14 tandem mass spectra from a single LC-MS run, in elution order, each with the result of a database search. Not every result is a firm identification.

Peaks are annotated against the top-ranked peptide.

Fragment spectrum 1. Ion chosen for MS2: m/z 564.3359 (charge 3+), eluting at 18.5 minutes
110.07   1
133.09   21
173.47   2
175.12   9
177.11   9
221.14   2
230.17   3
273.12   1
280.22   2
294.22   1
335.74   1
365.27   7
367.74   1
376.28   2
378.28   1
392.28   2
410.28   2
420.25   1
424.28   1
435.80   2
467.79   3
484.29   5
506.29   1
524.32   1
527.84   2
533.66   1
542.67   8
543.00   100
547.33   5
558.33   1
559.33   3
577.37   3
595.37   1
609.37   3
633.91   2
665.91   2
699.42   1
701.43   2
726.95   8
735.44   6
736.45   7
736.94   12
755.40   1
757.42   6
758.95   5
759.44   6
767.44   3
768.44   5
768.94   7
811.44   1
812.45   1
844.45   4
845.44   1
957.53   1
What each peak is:
175.12: y1
757.42: y7
844.45: y8
957.53: y9
294.22: b1(2+)
367.74: b2(2+)
424.28: b3(2+)
467.79: b4(2+)
609.37: b7(2+)
665.91: b8(2+)
701.43: b9(2+)
758.95: b10(2+)
273.12: y2-17
543.00: precursor-64(3+)
558.33: precursor-18(3+)
230.17: whole tag
759.44: b10(2+) iso1
ID: [+229.1629]-K[+229.1629]M[+15.9949]ISPSVLADR (90%)
Bond coverage: 8 of 10

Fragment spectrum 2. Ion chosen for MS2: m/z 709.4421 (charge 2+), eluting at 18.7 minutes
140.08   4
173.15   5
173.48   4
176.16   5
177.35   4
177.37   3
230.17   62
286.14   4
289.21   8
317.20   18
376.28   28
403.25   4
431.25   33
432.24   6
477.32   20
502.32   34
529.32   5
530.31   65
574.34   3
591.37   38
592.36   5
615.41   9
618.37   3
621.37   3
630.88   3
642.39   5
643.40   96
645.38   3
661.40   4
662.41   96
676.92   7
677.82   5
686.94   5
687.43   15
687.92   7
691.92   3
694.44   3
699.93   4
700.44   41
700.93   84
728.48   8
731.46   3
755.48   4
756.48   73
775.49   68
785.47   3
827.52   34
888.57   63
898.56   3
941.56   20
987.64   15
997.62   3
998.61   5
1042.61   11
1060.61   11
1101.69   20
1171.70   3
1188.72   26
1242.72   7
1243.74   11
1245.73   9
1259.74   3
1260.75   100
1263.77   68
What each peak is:
376.28: y1
477.32: y2
591.37: y3
662.41: y4
775.49: y5
888.57: y6
987.64: y7
1101.69: y8
317.20: b1
431.25: b2
530.31: b3
643.40: b4
756.48: b5
827.52: b6
941.56: b7
1042.61: b8
574.34: y3-17
645.38: y4-17
289.21: a1
403.25: a2
502.32: a3
615.41: a4
728.48: a5
700.44: precursor-18(2+)
700.93: precursor-17(2+)
230.17: whole tag
ID: [+229.1629]-SNVLIANTK[+229.1629] (99%)
Bond coverage: 8 of 8

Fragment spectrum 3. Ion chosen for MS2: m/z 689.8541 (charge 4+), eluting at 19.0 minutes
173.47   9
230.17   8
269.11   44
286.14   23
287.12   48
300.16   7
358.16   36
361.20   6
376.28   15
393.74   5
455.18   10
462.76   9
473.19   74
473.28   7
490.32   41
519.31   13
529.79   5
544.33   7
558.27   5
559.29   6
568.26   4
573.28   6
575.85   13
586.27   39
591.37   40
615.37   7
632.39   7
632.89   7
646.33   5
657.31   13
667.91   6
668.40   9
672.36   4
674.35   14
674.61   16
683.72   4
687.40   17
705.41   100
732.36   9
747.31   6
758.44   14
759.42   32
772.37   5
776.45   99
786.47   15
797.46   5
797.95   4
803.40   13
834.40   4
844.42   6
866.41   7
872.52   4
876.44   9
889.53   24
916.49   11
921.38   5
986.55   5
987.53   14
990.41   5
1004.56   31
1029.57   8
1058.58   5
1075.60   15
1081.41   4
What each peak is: none
ID: unassigned

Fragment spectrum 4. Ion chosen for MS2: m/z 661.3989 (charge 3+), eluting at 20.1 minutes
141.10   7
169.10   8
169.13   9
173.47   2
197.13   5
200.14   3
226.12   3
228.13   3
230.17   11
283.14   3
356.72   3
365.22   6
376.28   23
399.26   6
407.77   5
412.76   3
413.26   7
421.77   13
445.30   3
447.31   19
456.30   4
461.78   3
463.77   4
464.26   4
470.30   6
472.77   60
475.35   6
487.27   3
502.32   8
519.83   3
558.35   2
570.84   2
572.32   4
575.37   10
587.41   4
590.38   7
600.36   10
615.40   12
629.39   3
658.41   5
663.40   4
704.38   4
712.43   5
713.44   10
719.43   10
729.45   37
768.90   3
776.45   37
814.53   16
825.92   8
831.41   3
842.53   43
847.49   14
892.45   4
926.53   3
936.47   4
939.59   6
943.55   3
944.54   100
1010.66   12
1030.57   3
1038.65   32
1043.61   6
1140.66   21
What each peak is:
376.28: y1
447.31: y2
575.37: y3
719.43: y5
776.45: y6
847.49: y7
944.54: y8
472.77: y8(2+)
1043.61: y9
1140.66: y10
570.84: y10(2+)
445.30: b2
502.32: b3
615.40: b4
729.45: b5
365.22: b5(2+)
842.53: b6
421.77: b6(2+)
939.59: b7
470.30: b7(2+)
1038.65: b8
519.83: b8(2+)
558.35: y3-17
926.53: y8-18
463.77: y8-18(2+)
464.26: y8-17(2+)
712.43: b5-17
356.72: b5-17(2+)
412.76: b6-18(2+)
413.26: b6-17(2+)
461.78: b7-17(2+)
587.41: a4
814.53: a6
1010.66: a8
141.10: internal PA-28
169.10: internal PA
169.13: internal PV-28
197.13: internal PV
200.14: internal IN-28
226.12: internal PAG
228.13: internal IN
283.14: internal PAGG
230.17: whole tag
ID: K[+229.1629]SGINLPVPAGGSQAK[+229.1629] (80%) or [+229.1629]-KSGINLPVPAGGSQAK[+229.1629] (20%)

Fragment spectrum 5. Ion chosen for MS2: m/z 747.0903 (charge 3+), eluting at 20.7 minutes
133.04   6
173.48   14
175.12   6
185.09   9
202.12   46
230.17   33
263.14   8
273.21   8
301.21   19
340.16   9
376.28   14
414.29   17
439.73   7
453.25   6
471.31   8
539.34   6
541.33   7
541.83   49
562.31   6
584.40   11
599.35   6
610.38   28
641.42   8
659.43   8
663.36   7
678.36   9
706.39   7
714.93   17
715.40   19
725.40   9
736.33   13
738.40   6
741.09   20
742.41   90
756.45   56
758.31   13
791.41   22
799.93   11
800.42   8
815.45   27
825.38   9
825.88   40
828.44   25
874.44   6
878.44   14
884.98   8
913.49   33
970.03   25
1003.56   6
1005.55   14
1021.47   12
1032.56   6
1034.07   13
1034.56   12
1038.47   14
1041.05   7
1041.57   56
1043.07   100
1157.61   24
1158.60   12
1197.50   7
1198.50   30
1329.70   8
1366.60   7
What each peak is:
376.28: y1
539.34: y2
610.38: y3
725.40: y4
541.83: y5(2+)
599.35: y6(2+)
742.41: y10(2+)
799.93: y11(2+)
828.44: y12(2+)
884.98: y13(2+)
913.49: y14(2+)
970.03: y15(2+)
301.21: b1
414.29: b2
471.31: b3
584.40: b4
641.42: b5
756.45: b6
1157.61: b11
815.45: b13(2+)
791.41: y11-17(2+)
273.21: a1
741.09: precursor-18(3+)
230.17: whole tag
ID: [+229.1629]-AIGLGN[+0.9840]GSAADK[+229.1629]DAYK[+229.1629] (99%)
Bond coverage: 12 of 15

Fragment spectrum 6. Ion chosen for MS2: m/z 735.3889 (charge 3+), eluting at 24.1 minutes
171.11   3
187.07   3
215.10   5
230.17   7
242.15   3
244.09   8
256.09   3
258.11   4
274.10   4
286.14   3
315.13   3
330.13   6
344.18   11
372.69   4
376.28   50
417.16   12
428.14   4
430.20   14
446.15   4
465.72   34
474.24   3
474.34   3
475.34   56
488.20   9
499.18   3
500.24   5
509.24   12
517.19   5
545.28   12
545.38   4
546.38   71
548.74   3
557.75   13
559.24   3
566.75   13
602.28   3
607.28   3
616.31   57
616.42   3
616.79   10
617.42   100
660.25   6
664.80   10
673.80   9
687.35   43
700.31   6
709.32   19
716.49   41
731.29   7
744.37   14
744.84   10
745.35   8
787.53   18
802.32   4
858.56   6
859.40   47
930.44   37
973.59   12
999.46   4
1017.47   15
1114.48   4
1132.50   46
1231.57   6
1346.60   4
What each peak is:
376.28: y1
475.34: y2
546.38: y3
617.42: y4
716.49: y5
787.53: y6
858.56: y7
973.59: y8
474.24: b2
545.28: b3
616.31: b4
687.35: b5
744.37: b6
859.40: b7
930.44: b8
1017.47: b9
1132.50: b10
1231.57: b11
1346.60: b12
999.46: b9-18
1114.48: b10-18
171.11: internal AV
187.07: internal DA
215.10: internal DV
242.15: internal AAV
244.09: internal AGD
256.09: internal DAS-18
258.11: internal DAA
274.10: internal DAS
286.14: internal VDA
315.13: internal AAGD
330.13: internal DVD
417.16: internal SDVD
230.17: whole tag
ID: [+229.1629]-DEAAAGDASDVDAAVAAVK[+229.1629] (99%)
Bond coverage: 17 of 18

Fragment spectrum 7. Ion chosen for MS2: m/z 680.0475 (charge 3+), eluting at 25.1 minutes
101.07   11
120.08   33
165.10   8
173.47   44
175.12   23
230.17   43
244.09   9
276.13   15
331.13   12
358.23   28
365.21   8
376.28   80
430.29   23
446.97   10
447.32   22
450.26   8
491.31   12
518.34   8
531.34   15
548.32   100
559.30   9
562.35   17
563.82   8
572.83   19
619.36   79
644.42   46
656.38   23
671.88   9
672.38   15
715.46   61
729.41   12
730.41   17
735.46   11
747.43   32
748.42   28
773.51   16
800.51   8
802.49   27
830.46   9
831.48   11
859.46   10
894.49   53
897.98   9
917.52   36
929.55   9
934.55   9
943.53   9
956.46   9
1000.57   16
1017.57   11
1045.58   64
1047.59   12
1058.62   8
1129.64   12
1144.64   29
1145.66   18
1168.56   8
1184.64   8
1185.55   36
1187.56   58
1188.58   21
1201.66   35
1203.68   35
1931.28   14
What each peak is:
376.28: y1
491.31: y2
548.32: y3
619.36: y4
747.43: y5
894.49: y6
430.29: b2
531.34: b3
644.42: b4
715.46: b5
802.49: b6
917.52: b7
1045.58: b8
1144.64: b9
729.41: y5-18
365.21: y5-18(2+)
244.09: internal DQ
276.13: internal FQ
331.13: internal SDQ
101.07: immonium Q
120.08: immonium F
230.17: whole tag
ID: [+229.1629]-TVTLASDQVFQAGDK[+229.1629] (99%)
Bond coverage: 13 of 14

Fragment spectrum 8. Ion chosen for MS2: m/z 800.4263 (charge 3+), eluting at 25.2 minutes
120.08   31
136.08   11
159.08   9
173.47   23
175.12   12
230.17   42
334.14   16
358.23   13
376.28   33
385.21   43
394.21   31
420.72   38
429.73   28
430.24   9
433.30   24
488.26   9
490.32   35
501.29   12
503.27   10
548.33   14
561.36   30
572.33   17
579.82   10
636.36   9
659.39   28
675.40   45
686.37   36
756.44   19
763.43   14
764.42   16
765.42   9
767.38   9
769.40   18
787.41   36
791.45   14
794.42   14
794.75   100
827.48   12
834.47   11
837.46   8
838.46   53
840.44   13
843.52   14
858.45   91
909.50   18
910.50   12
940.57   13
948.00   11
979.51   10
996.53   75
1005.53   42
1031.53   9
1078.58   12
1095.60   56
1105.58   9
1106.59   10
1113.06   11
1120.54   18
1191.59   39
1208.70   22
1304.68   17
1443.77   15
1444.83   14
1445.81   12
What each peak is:
376.28: y1
490.32: y2
561.36: y3
675.40: y4
838.46: y5
909.50: y6
996.53: y7
1095.60: y8
1208.70: y9
501.29: b3
572.33: b4
686.37: b5
787.41: b6
858.45: b7
1005.53: b8
1120.54: b9
1191.59: b10
1304.68: b11
979.51: y7-17
1078.58: y8-17
769.40: b6-18
840.44: b7-18
794.42: precursor-18(3+)
794.75: precursor-17(3+)
159.08: internal SA
334.14: internal AFN[+0.9840]
120.08: immonium F
136.08: immonium Y
230.17: whole tag
ID: [+229.1629]-EAAANTAFN[+0.9840]AIVSAYNANK[+229.1629] (98%)
Bond coverage: 16 of 18

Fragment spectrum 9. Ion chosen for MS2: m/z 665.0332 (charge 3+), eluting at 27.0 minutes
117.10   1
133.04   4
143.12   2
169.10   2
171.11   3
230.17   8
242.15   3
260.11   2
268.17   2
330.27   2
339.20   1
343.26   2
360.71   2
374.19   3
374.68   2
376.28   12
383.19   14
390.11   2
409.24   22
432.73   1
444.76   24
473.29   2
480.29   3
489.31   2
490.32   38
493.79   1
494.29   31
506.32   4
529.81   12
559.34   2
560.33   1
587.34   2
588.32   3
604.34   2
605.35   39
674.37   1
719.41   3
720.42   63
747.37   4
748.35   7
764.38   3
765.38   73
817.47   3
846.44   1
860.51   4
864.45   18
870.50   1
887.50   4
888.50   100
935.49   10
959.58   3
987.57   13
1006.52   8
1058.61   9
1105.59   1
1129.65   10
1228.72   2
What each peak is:
376.28: y1
490.32: y2
605.35: y3
765.38: y4
383.19: y4(2+)
864.45: y5
432.73: y5(2+)
935.49: y6
1006.52: y7
1105.59: y8
343.26: b1
506.32: b2
720.42: b4
817.47: b5
888.50: b6
987.57: b7
1058.61: b8
1129.65: b9
1228.72: b10
473.29: y2-17
587.34: y3-18
588.32: y3-17
747.37: y4-18
748.35: y4-17
374.68: y4-17(2+)
870.50: b6-18
860.51: a6
959.58: a7
143.12: internal AV-28
169.10: internal PA
171.11: internal AV
242.15: internal AVA
260.11: internal VC[+57.0215]
268.17: internal PAV
339.20: internal PAVA
390.11: internal C[+57.0215]N[+0.9840]N
133.04: immonium C(cam)
230.17: whole tag
ID: [+229.1629]-LYVDPAVAAVC[+57.0215]N[+0.9840]NK[+229.1629] (99%)
Bond coverage: 12 of 13

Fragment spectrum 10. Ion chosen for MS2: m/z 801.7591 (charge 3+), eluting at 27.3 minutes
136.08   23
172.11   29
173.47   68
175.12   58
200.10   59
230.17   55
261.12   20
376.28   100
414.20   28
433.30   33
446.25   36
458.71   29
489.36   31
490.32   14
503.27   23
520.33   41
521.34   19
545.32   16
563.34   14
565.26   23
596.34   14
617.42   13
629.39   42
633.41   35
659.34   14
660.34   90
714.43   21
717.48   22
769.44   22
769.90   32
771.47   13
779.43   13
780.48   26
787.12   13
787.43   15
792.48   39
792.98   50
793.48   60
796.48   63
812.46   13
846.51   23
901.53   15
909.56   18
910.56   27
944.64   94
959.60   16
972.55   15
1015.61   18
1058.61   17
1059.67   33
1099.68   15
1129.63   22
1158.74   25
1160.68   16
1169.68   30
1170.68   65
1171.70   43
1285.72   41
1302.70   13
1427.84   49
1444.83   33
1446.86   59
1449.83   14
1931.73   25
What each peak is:
376.28: y1
489.36: y2
717.48: y4
846.51: y5
959.60: y6
1160.68: y8
458.71: b5(2+)
565.26: b7(2+)
230.17: whole tag
ID: [+229.1629]-NM[+15.9949]C[+57.0215]HQVNINSLEEVIK[+229.1629] via the M+1 peak (90%)
Bond coverage: 8 of 15

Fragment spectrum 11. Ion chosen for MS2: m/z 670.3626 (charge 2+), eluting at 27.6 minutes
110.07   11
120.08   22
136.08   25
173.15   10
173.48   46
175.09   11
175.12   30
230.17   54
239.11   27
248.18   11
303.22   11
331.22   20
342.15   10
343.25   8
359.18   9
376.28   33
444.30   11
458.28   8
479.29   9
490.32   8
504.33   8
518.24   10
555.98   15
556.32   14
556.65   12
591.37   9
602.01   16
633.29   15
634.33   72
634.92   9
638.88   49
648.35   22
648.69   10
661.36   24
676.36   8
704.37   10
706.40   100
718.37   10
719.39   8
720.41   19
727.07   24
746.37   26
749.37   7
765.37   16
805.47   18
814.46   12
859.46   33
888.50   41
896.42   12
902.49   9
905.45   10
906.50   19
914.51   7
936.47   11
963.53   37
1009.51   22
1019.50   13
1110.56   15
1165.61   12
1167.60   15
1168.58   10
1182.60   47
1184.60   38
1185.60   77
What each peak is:
175.12: y1
634.33: y5
896.42: y7
1009.51: y8
331.22: b1
444.30: b2
591.37: b3
706.40: b4
805.47: b5
963.53: b7
1165.61: b8
359.18: y2-18
518.24: y4-17
888.50: b6-18
303.22: a1
661.36: precursor-18(2+)
120.08: immonium F
230.17: whole tag
ID: [+229.1629]-TLFDVTGW[+15.9949]R (90%)
Bond coverage: 7 of 8

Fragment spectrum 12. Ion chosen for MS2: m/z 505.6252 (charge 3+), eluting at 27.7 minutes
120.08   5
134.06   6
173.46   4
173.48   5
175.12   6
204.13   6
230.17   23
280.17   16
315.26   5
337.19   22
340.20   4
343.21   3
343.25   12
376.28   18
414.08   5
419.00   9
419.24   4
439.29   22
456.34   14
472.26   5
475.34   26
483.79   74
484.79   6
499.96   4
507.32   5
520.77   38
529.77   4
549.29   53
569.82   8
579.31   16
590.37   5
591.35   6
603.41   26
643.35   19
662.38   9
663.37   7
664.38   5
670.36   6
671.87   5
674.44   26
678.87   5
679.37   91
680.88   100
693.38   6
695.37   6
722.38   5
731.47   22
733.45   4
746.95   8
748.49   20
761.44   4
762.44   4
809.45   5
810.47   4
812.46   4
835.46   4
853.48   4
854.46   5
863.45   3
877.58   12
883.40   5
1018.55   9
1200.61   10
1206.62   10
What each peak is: none
ID: no peptide assigned

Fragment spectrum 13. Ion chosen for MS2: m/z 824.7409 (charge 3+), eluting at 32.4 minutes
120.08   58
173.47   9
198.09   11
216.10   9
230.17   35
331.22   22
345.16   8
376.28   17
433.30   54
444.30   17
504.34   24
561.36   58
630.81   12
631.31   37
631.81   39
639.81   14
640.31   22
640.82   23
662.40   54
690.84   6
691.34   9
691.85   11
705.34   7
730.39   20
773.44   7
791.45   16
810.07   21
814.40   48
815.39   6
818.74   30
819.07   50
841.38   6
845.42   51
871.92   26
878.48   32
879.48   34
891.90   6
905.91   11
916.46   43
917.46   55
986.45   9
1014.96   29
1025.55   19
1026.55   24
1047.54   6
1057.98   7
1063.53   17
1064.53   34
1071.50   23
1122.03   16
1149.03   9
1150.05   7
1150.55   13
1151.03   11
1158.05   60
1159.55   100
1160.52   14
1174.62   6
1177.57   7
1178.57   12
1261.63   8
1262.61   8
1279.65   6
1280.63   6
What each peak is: none
ID: no reliable match

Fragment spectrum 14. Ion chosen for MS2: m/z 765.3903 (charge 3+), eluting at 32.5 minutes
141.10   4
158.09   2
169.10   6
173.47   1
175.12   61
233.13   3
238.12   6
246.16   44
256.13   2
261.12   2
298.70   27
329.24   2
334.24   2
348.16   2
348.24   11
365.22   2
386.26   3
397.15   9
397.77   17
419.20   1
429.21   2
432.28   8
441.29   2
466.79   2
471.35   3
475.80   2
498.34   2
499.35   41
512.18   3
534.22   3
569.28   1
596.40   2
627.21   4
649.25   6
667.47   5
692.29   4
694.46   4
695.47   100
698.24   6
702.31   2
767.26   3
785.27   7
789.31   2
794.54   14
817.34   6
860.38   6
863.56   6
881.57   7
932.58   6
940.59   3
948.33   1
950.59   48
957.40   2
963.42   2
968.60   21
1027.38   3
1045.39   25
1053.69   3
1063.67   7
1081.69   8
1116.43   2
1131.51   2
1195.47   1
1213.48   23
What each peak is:
175.12: y1
246.16: y2
397.15: y3
512.18: y4
627.21: y5
698.24: y6
785.27: y7
948.33: y8
1045.39: y9
1116.43: y10
1213.48: y11
329.24: b1
386.26: b2
499.35: b3
596.40: b4
695.47: b5
794.54: b6
881.57: b7
968.60: b8
1081.69: b9
158.09: y1-17
767.26: y7-18
1027.38: y9-18
1195.47: y11-18
863.56: b7-18
950.59: b8-18
1063.67: b9-18
471.35: a3
667.47: a5
1053.69: a9
141.10: internal PA-28
169.10: internal PA
233.13: internal PY-28
261.12: internal PY
419.20: internal APYS
429.21: internal PAPY
534.22: internal PYSAD
649.25: internal PYSADD
ID: [+229.1629]-VGLPVVSSIPAPYSADDC[+47.9847]AR (90%)
Bond coverage: 19 of 19

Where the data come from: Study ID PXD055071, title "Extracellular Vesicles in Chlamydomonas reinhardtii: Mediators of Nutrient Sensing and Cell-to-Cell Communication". The specimen is from Chlamydomonas reinhardtii. The study examines extracellular vesicles released by the green microalga Chlamydomonas reinhardtii at different growth stages and under nitrogen depletion. EV proteomes were compared across logarithmic growth, nitrogen depletion and plateau (stationary) stage cultures, each in triplicate. Cells grown in TAP or nitrogen-free TAP under continuous light at 25 °C; extracellular vesicles isolated from culture medium and proteins analysed by LC-MS/MS on an Orbitrap Fusion. Experimental condition: material: extracellular vesicles from culture medium. Digest: trypsin. Spectra were recorded on Orbitrap Fusion using HCD fragmentation.